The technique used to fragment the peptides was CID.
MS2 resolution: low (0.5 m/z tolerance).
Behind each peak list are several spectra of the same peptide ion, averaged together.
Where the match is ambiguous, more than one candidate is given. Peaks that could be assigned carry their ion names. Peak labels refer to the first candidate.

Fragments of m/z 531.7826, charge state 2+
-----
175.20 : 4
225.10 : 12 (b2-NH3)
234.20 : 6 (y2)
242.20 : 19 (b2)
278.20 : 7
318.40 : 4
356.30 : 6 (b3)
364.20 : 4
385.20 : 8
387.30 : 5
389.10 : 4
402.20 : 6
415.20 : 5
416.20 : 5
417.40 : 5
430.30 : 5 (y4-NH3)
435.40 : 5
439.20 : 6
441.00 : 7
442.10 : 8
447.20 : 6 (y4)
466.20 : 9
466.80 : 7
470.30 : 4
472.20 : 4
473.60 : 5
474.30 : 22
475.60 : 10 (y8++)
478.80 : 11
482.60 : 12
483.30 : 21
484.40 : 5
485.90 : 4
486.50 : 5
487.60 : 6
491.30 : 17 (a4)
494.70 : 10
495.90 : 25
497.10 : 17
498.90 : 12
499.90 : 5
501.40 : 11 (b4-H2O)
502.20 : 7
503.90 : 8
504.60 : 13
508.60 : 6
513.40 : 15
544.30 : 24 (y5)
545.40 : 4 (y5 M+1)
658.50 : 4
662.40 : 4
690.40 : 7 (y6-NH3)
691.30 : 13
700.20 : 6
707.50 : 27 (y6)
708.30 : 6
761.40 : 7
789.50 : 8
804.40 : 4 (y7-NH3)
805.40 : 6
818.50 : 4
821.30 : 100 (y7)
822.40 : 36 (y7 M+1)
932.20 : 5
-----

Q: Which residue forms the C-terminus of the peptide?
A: Lysine, i.e. K.

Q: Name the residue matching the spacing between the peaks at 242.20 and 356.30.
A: The two peaks differ by 114.10; this matches asparagine (N), residue mass 114.04.

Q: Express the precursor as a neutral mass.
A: Evaluating 2 × (m/z − 1.00728) gives 1061.551 Da.

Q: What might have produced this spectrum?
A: LQNYPNVSK, 99%

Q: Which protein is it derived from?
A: tRNA (32-2'-O)-methyltransferase regulator trm732 (trm732, O60081), residues 285 to 293.

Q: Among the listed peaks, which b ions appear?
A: b2 and b3.

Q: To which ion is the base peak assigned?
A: The signal at m/z 821.30 corresponds to y7, namely the last 7 residues (NYPNVSK), charge 1+.